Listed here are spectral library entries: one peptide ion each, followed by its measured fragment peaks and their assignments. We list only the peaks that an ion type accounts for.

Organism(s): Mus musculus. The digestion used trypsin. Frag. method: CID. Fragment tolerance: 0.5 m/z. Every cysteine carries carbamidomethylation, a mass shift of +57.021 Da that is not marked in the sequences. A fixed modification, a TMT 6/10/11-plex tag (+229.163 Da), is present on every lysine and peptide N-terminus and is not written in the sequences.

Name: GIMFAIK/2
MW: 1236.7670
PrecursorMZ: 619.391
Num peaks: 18
287.15 317 b1
372.21 221 a2
376.21 999 y1
377.16 161 y1 M+1
400.15 442 b2
489.30 520 y2
531.24 466 b3
532.26 77 b3 M+1
560.24 441 y3
610.25 714 prec-H2O++
678.23 415 b4
707.54 526 y4
749.24 598 b5
838.28 672 y5
839.29 94 y5 M+1
862.32 493 b6
863.38 114 b6 M+1
951.37 115 y6
Match probability: 0.99

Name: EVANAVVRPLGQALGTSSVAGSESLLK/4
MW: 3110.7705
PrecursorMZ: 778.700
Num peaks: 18
376.20 776 y1
377.19 114 y1 M+1
489.23 999 y2
490.26 218 y2 M+1
534.90 152 b8++
602.36 250 y3
603.25 84 y3 M+1
639.95 133 b10++
767.91 116 b13++
824.43 275 b14++
853.07 76 b15++
903.81 262 b16++
944.48 82 y7-H2O
947.15 67 b17++
990.53 69 b18++
1015.49 69 y8-H2O
1040.51 300 b19++ or a8
1075.60 135 b20++
Match probability: 0.99